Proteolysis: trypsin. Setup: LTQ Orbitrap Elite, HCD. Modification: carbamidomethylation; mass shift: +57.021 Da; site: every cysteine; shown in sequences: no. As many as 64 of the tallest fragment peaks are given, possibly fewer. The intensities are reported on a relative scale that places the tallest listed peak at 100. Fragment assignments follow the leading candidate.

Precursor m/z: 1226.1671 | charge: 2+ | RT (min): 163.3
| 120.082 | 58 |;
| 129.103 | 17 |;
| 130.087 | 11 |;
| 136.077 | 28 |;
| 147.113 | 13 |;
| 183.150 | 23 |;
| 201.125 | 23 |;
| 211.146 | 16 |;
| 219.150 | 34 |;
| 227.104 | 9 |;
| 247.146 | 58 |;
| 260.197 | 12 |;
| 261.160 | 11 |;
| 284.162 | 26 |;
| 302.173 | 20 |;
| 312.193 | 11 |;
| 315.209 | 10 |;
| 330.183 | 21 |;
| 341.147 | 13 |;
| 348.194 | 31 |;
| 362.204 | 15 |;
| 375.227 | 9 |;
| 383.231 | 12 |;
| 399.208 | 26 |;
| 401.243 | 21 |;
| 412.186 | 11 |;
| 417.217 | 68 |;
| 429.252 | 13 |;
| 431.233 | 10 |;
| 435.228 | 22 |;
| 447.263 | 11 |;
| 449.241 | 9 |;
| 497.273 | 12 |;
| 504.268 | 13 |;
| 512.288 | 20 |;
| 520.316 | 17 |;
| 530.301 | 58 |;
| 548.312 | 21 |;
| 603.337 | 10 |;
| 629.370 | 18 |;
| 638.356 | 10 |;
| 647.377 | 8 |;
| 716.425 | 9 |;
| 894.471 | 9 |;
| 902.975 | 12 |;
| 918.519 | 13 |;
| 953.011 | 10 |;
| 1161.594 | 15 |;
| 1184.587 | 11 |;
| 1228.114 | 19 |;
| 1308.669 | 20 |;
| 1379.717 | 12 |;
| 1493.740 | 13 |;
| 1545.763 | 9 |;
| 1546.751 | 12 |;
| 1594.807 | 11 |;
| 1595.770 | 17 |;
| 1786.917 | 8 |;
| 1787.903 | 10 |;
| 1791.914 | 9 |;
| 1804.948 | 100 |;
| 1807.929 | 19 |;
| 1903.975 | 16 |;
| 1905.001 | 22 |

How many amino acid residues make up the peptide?
22 amino acid residues.

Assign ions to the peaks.
- y1 +K, 147.113
- y2 +L, 260.197
- y3 +D, 375.227
- y4 +E, 504.268
- y5 +V, 603.337
- y6 +L, 716.425
- y8 +TT, 918.519
- y10 +NE, 1161.594
- y11 +F, 1308.669
- y12 +A, 1379.717
- y13 +N, 1493.740
- y14 +T, 1594.807
- y16 +PI, 1804.948
- y16++, 902.975
- b2 +FV, 247.146
- b3 +T, 348.194
- b4 +S, 435.228
- b5 +I, 548.312
- b6 +V, 647.377
- y1-H2O, 129.103
- y1-NH3, 130.087
- y16-H2O, 1786.917
- y16-NH3, 1787.903
- y16-NH3++, 894.471
- b3-H2O, 330.183
- b4-H2O, 417.217
- b5-H2O, 530.301
- b6-H2O, 629.370
- a2, 219.150
- a5, 520.316
- int PI-CO, 183.150
- int VT, 201.125
- int PI, 211.146
- int TSI-H2O, 284.162
- int TSI, 302.173
- int PIT, 312.193
- int VTSI, 401.243
- int PITNA, 497.273
- immonium F, 120.082

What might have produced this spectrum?
FVTSIVPITNAFNETTLVEDLK
Conf.: confident